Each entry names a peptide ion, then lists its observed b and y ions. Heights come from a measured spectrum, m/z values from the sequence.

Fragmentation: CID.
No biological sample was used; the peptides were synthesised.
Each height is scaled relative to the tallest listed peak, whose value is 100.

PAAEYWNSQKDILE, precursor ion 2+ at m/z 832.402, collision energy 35
240.134	1	b3
261.145	6	y2
369.177	8	b4
374.229	1	y3
489.255	2	y4
532.240	12	b5
566.785	1	y9++
588.278	4	b10++
617.350	8	y5
645.791	65	b11++
648.317	3	y10++
702.333	100	b12++
712.838	1	y11++
718.320	28	b6
745.409	30	y6
748.357	2	y12++
758.875	66	b13++
783.875	5	y13++
919.394	6	b8
946.484	13	y8
1047.453	15	b9
1132.563	12	y9
1175.548	7	b10
1290.575	10	b11
1295.627	6	y10
1403.659	30	b12
1424.669	2	y11
1495.706	3	y12
1516.743	2	b13

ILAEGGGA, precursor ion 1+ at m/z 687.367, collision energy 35
204.098	2	y3
227.175	10	b2
261.119	10	y4
298.213	12	b3
390.162	45	y5
427.255	49	b4
461.199	100	y6
484.277	22	b5
541.298	52	b6
574.283	9	y7
598.320	59	b7

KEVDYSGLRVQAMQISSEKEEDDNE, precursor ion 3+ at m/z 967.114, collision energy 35
357.213	4	b3
377.130	1	y3
439.672	2	y7++
472.240	20	b4
524.775	5	b9++
574.309	4	b10++
621.200	3	y5
635.304	7	b5
638.338	9	b11++
673.857	7	b12++
722.336	5	b6
739.377	24	b13++
750.242	5	y6
777.317	1	y13++
779.357	3	b7
803.406	56	b14++
812.836	2	y14++
859.948	79	b15++
878.337	16	y7
892.441	6	b8
903.464	35	b16++
946.980	11	b17++
1004.450	9	y17++
1007.380	7	y8
1011.502	31	b18++
1048.542	4	b9
1060.992	4	y18++
1075.549	24	b19++
1089.503	21	y19++
1094.412	15	y9
1133.019	40	y20++
1140.070	15	b20++
1147.611	10	b10
1181.444	42	y10
1204.592	27	b21++
1214.550	100	y21++
1262.105	34	b22++
1272.064	42	y22++
1275.669	6	b11
1294.528	19	y11
1319.619	40	b23++
1321.598	69	y23++
1346.706	3	b12
1376.640	17	b24++
1386.119	77	y24++
1422.587	5	y12
1477.747	6	b13
1553.627	3	y13
1624.664	3	y14

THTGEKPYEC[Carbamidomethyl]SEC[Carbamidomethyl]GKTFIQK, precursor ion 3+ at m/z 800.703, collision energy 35
239.114	9	b2
268.166	4	y4++
275.171	1	y2
340.162	4	b3
388.255	4	y3
491.263	5	y8++
522.243	1	b9++
526.226	9	b5
535.324	5	y4
555.784	4	y9++
599.300	4	y10++
602.259	3	b10++
636.372	14	y5
645.775	4	b11++
654.321	24	b6
679.316	10	y11++
710.296	8	b12++
743.837	5	y12++
764.466	12	y6
790.311	8	b13++
821.488	5	y7
873.895	28	y14++
882.869	8	b15++
914.437	3	b8
933.393	3	b16++
937.942	15	y15++
981.519	10	y8
1002.464	4	y16++
1006.927	6	b17++
1030.974	56	y17++
1043.479	4	b9
1063.469	26	b18++
1081.498	100	y18++
1110.561	3	y9
1127.499	18	b19++
1197.593	4	y10
1357.624	4	y11
1419.584	3	b12
1746.783	3	y14

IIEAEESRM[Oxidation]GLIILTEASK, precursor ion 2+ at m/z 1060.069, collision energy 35
434.225	20	y4
535.272	60	y5
566.769	20	b10++
623.311	60	b11++
648.356	100	y6
679.853	60	b12++
736.395	20	b13++
761.440	80	y7
782.424	20	y14++
874.524	40	y8
882.464	80	y16++
928.473	40	b8
946.985	20	y17++
987.608	20	y9
1044.630	40	y10
1245.614	60	b11
1358.698	100	b12
1434.798	20	y13
1471.782	100	b13
1584.867	80	b14

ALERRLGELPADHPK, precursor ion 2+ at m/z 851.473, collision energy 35
244.166	2	y2
381.224	27	y3
463.264	2	b8++
470.272	2	b4
519.806	1	b9++
568.333	2	b10++
661.365	100	b12++
664.341	3	y6
694.891	11	y12++
729.894	19	b13++
759.413	2	y13++
777.425	4	y7
778.421	8	b14++
815.955	2	y14++
925.521	5	b8
963.489	1	y9
1038.605	3	b9
1206.695	1	b11
1321.722	92	b12